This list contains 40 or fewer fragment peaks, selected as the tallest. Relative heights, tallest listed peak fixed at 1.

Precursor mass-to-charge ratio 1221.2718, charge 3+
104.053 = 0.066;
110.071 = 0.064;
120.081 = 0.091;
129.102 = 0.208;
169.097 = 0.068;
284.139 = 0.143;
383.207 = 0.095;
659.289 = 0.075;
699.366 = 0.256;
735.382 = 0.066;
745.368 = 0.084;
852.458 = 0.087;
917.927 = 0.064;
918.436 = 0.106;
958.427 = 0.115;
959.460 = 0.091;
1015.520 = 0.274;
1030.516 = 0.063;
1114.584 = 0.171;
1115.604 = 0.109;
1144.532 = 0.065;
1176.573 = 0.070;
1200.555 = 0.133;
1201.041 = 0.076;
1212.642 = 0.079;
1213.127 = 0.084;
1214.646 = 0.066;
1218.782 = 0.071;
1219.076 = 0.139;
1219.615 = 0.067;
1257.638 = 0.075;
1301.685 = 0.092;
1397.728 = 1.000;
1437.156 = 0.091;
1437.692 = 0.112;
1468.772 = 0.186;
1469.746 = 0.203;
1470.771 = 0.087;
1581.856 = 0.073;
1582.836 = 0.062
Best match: GIMADGNPAMLKGFTSNEVFLAPWVYNTTTIFR (0.90)
Elemental formula: C168H253N41O47S2
Calculated mass: 3660.8109 Da
Bonds covered: 9 of 32
Organism: Akkermansia muciniphila
Annotated peaks: y11 (1397.728), y8 (1015.520), y11^2+ (699.366), y12 (1468.772), y9 (1114.584), b3-18 (284.139), b10 (958.427), b18^2+ M+1 (918.436), internal-PWV (383.207), immonium F (120.081), y7 (852.458), b7 (659.289), y13 (1581.856), internal-PA (169.097), immonium M (104.053), b18^2+ (917.927)

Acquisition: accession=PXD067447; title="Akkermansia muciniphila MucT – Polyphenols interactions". Material from Akkermansia muciniphila ATCC BAA-835 was analysed. Sample details: strain: MucT (ATCC BAA-835); material: cells; medium: basal medium; treatment: vehicle control; time: 12 h. Digestion: trypsin. These are HCD spectra acquired on Orbitrap Exploris 480.